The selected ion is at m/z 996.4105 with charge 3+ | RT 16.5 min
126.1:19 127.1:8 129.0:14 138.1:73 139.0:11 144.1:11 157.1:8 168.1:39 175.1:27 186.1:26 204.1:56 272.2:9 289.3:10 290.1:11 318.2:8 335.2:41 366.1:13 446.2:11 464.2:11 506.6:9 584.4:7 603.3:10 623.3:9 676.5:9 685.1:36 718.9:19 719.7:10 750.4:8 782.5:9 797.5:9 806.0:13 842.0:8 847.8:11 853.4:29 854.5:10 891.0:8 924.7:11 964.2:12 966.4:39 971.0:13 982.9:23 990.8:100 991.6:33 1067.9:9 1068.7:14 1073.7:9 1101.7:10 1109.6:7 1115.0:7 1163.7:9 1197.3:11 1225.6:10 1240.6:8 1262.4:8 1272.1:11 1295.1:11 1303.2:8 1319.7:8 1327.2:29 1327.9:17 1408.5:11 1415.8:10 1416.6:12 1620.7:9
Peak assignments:
175.1: y1 +R
335.2: y2 +C(cam)
168.1: y2^2
464.2: y3 +E
853.4: y6 +PYE
1240.6: y9 +AC(cam)R
685.1: y11^2 +GA
1115.0: y19^2
446.2: b3 +RC(cam)E
1101.7: b10
1067.9: b19^2
157.1: y1-H2O
318.2: y2-NH3
129.0: a1
289.3: a2
1327.2: b23^2 or y23-H2O^2
990.8: parent-H2O^3
854.5: y6+i
Suggested sequence: RC(cam)EC(cam)GPGGQVTC(cam)QEGAAC(cam)RPYEEC(cam)R, probability 90%
Calculated mass: 2986.1997 Da
Precursor mass error: +3.3 ppm
Intensity explained: 38%
Cleavages seen: 9 of 24
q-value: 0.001
Neutral mass: 2986.210 Da

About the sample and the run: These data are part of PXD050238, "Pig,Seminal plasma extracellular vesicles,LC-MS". Organism(s): Sus scrofa domesticus. Conditions of this sample: strain: Yorkshire; material: seminal plasma extracellular vesicles; extract: ultracentrifugation-isolated vesicles, urea lysis, FASP trypsin digest. Proteolysis: trypsin. Mass spectrometer Orbitrap Fusion, fragmentation HCD. MS2 resolution: low (0.5 m/z tolerance).